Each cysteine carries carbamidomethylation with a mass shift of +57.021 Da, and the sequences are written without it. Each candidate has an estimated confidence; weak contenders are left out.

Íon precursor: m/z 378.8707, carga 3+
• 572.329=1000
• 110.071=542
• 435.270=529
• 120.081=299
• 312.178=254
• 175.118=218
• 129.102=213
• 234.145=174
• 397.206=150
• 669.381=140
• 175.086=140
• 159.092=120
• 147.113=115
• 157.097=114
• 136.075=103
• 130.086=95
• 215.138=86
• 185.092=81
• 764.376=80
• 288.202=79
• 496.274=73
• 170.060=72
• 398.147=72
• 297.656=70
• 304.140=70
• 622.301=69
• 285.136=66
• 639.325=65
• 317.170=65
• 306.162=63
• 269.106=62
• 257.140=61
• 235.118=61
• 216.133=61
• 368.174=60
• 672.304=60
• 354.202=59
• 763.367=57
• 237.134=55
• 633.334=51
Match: KLEMHVYSK
Assignment confidence: confident
Mods: none; Chemical formula: C51H83N13O14S; Calculated monoisotopic mass: 1133.5903 Da; Precursor mass error: -0.0 ppm; Intensity explained: 35%; Bonds covered: 6 of 8; Neutral mass: 1133.590 Da; Stretches of unproven order: K1-E3
Ion assignments:
ion	m/z
y1	147.113
y2	234.145
y3	397.206
y4	496.274
y5	633.334
y5²⁺	317.170
y6	764.376
b5	639.325
y1-H2O	129.102
y1-NH3	130.086
y2-H2O	216.133
b3-NH3	354.202
b5-NH3	622.301
internal-MHV	368.174
internal-EMH	398.147
imm(H)	110.071
imm(Y)	136.075

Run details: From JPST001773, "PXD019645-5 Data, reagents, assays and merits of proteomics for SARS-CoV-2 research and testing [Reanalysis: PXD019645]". Digestion was done with trypsin. Run on Orbitrap Fusion Lumos.